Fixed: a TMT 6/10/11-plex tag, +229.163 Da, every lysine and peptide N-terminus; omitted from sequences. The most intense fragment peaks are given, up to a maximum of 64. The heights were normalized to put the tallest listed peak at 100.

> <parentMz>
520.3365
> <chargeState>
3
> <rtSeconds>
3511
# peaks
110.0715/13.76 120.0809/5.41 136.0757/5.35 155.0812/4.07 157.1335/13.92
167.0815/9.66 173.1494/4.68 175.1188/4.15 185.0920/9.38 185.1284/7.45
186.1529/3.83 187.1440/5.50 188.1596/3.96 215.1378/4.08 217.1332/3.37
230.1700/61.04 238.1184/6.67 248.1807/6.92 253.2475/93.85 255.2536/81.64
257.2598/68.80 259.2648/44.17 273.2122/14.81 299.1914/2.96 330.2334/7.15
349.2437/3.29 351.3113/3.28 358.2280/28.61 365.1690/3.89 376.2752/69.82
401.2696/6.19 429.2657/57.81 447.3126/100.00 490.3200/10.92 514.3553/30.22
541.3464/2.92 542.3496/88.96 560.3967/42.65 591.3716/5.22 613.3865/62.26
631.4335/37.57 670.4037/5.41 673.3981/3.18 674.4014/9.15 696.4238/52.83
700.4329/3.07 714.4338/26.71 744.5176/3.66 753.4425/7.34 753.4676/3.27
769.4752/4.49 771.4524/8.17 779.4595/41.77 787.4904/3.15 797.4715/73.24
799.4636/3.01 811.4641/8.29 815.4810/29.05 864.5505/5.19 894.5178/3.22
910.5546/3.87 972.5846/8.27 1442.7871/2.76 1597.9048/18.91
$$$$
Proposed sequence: QAIATTIALAK
Confidence: confident
Alternatives: n/a
Chemical formula: C65[13C]8H129N15[15N]2O19; Calculated monoisotopic mass: 1557.9860 Da; Matched intensity: 60%; Cleavages seen: 10 of 10; Protein's organism: Pisum sativum
Peak labels: 376.28 y1 | 447.31 y2 | 560.40 y3 | 631.43 y4 | 744.52 y5 | 358.23 b1 | 429.27 b2 | 542.35 b3 | 613.39 b4 | 714.43 b5 | 815.48 b6 | 696.42 b5-H2O | 797.47 b6-H2O | 910.55 b7-H2O | 330.23 a1 | 401.27 a2 | 514.36 a3 | 787.49 a6 | 157.13 internal AI-CO | 185.13 internal AI | 187.14 internal TI-CO | 215.14 internal TI | 230.17 intact tag

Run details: Organism: Lathyrus oleraceus subsp. oleraceus. Sample conditions: material: seed protein isolate. Protease: trypsin. Instrument for these spectra: Q Exactive.